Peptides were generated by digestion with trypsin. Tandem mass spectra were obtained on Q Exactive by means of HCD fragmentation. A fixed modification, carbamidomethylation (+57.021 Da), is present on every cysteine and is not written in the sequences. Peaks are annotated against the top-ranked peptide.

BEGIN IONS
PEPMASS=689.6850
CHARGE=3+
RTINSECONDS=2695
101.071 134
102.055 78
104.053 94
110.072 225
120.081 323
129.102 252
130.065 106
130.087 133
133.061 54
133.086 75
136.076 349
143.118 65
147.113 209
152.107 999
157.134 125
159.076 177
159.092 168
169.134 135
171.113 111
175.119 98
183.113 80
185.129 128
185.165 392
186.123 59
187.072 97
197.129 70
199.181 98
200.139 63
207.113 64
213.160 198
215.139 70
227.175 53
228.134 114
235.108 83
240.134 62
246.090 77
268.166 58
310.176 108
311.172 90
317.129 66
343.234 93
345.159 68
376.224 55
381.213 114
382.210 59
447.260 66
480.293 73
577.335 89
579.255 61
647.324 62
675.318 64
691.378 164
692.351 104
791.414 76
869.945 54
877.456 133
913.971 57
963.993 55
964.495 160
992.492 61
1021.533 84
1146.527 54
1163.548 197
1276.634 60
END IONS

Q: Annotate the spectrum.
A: 104.05: imm(M), 129.10: y1-H2O, 130.09: y1-NH3, 136.08: imm(Y), 147.11: y1, 159.09: imm(W), 185.17: a2, 213.16: b2, 310.18: y2, 317.13: int(AMN), 345.16: int(MNV), 376.22: b3, 381.21: y3, 382.21: int(NK[+68.0262]A), 447.26: b4, 577.34: y4, 675.32: b6-NH3, 691.38: y5, 692.35: b6, 791.41: b7, 877.46: y6, 992.49: y7, 1146.53: y9-NH3, 1163.55: y9, 1276.63: y10

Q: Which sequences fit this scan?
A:
1. VLYAMNVLGNDWNK[+68.0262]AYK | 99%

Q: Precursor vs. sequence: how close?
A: Error +1.8 ppm vs. calculated m/z 689.6838.

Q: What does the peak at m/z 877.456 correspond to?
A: m/z 877.456 is assigned as y6, that is, the last 6 residues (WNKAYK), charge 1+.

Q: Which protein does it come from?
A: DNA gyrase subunit A (gyrA, P0AES4), residues 48 to 64.